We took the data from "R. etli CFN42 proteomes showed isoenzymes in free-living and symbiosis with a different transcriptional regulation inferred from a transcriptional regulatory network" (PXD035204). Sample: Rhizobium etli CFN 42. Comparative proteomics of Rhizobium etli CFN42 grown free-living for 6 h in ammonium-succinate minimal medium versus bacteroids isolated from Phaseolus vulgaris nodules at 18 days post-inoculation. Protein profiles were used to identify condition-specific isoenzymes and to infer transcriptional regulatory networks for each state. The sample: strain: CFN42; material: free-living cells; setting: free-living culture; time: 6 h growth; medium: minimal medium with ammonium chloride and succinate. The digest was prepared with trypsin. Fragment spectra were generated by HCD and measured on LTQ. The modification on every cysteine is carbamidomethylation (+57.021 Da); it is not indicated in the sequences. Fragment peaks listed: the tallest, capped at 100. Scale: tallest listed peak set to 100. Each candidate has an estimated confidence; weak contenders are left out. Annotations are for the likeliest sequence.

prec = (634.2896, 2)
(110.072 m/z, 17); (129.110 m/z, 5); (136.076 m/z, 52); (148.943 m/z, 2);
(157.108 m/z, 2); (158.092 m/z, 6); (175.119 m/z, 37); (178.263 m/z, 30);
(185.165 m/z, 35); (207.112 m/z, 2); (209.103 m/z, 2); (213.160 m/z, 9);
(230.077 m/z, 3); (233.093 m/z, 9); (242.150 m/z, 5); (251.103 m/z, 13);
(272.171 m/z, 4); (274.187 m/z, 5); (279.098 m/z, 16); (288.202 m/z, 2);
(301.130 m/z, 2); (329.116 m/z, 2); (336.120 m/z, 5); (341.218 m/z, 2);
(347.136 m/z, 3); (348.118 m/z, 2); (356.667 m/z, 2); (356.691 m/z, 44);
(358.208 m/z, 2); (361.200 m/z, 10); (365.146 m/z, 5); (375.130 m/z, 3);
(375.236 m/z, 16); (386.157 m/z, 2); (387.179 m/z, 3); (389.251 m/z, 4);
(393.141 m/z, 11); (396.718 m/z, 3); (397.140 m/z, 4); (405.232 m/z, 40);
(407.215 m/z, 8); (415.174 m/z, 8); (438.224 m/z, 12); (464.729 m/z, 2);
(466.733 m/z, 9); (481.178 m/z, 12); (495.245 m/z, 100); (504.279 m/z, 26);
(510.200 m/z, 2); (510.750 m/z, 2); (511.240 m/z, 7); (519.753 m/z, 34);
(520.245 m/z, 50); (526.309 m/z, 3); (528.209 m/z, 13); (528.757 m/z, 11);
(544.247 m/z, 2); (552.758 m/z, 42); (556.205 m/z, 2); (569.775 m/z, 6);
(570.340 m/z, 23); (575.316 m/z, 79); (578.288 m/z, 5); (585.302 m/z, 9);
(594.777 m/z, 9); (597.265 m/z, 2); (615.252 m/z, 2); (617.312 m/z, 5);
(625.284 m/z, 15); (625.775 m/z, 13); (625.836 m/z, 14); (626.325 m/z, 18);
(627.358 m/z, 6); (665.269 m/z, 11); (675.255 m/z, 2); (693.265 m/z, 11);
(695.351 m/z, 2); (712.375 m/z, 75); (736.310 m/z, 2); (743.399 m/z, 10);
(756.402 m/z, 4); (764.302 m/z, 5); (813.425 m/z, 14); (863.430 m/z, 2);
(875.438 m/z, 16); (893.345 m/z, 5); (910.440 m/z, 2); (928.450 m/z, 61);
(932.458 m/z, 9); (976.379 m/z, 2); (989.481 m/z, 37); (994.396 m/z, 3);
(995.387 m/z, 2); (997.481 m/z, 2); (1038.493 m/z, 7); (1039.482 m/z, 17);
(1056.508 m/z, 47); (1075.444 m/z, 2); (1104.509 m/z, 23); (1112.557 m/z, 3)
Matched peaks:
175.119  y1
274.187  y2
375.236  y3
504.279  y4
575.316  y5
712.375  y6
356.691  y6++
875.438  y7
438.224  y7++
932.458  y8
466.733  y8++
989.481  y9
495.245  y9++
1104.509  y10
552.758  y10++
279.098  b2
336.120  b3
393.141  b4
556.205  b5
693.265  b6
347.136  b6++
764.302  b7
893.345  b8
994.396  b9
157.108  y1-H2O
158.092  y1-NH3
358.208  y3-NH3
695.351  y6-NH3
544.247  y10-NH3++
375.130  b4-H2O
675.255  b6-H2O
976.379  b9-H2O
1075.444  b10-H2O
251.103  a2
365.146  a4
528.209  a5
665.269  a6
736.310  a7
625.284  prec-H2O++
625.775  prec-NH3++
209.103  internal HA
230.077  internal DGG
301.130  internal YH
415.174  internal GGYH
110.072  imm. H
136.076  imm. Y
Peptide call: YDGGYHAETVR [firm, 99%]
Mods: none | Mass error: +1.4 ppm | From protein: Hypothetical conserved protein (RHE_PE00018, Q2K013) | Neutral mass: 1266.565 Da | Residues the ladder does not order: none